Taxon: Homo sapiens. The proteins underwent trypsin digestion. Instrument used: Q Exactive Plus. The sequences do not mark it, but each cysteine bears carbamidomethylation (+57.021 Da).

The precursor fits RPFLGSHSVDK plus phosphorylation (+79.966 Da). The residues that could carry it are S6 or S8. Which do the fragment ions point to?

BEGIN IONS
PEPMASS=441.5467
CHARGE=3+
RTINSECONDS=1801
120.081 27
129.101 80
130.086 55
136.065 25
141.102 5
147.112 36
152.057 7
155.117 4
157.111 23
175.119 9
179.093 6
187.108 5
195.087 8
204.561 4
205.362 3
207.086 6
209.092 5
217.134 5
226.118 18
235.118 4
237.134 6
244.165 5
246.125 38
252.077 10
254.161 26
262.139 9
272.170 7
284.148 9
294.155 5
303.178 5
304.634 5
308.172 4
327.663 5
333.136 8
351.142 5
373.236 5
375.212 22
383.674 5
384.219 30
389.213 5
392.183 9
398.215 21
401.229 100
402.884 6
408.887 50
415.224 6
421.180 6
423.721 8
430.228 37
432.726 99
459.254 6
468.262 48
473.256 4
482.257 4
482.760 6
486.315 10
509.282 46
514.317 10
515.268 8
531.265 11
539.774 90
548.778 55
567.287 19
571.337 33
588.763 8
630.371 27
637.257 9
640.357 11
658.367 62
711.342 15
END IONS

The site is S8, and the peptide is written RPFLGSHS(ph)VDK. With the modification on S8 there is a fit to y5 2+ at 333.136, b7 2+ at 398.215 and b6 at 658.367; with it on S6 there is not.

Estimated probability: 0.99
Annotated peaks: {"147.112": "y1", "262.139": "y2", "333.136": "y5 2+", "254.161": "b2", "401.229": "b3", "514.317": "b4", "571.337": "b5", "658.367": "b6", "398.215": "b7 2+", "588.763": "b10 2+", "129.101": "y1-H2O", "130.086": "y1-NH3", "430.228": "y4-H3PO4", "567.287": "y5-H3PO4", "284.148": "y5-H3PO4 2+", "327.663": "y6-H3PO4 2+", "711.342": "y7-H3PO4", "237.134": "b2-NH3", "640.357": "b6-H2O", "389.213": "b7-H2O 2+", "432.726": "b8-H3PO4 2+", "482.257": "b9-H3PO4 2+", "539.774": "b10-H3PO4 2+", "373.236": "a3", "486.315": "a4", "630.371": "a6", "408.887": "parent-H3PO4 3+", "120.081": "F immonium"}